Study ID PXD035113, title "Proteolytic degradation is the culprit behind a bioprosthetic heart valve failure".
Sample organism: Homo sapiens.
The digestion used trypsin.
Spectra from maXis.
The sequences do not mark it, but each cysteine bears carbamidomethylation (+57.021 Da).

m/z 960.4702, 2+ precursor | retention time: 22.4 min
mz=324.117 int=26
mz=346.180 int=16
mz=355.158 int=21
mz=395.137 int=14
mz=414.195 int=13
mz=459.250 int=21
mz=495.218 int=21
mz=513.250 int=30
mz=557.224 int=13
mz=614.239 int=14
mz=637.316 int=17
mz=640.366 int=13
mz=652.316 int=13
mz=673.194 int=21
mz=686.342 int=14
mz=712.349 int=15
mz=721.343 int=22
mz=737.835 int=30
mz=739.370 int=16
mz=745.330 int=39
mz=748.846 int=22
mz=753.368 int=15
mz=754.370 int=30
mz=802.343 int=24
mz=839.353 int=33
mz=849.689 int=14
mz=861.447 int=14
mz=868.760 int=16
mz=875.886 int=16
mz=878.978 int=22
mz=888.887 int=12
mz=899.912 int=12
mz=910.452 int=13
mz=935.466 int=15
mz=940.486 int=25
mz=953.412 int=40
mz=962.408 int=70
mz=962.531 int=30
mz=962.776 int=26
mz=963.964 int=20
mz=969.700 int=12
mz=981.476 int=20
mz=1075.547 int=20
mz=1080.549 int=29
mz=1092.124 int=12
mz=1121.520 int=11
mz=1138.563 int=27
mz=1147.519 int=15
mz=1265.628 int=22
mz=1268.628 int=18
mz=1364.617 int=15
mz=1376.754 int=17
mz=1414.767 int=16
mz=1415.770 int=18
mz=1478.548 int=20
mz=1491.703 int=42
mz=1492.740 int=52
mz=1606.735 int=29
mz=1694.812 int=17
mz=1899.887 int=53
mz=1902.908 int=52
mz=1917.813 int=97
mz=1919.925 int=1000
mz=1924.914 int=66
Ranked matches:
  LLSDPEQGVEVTGQYER	0.75
Measured neutral mass: 1918.926 Da
Annotated peaks: b_6-H2O (637.32); y_5 (652.32); y_13-NH3²⁺ (737.84); y_6 (753.37); y_8 (981.48); y_9 (1080.55); y_11 (1265.63); b_12 (1268.63); y_13 (1491.70); y_14 (1606.74)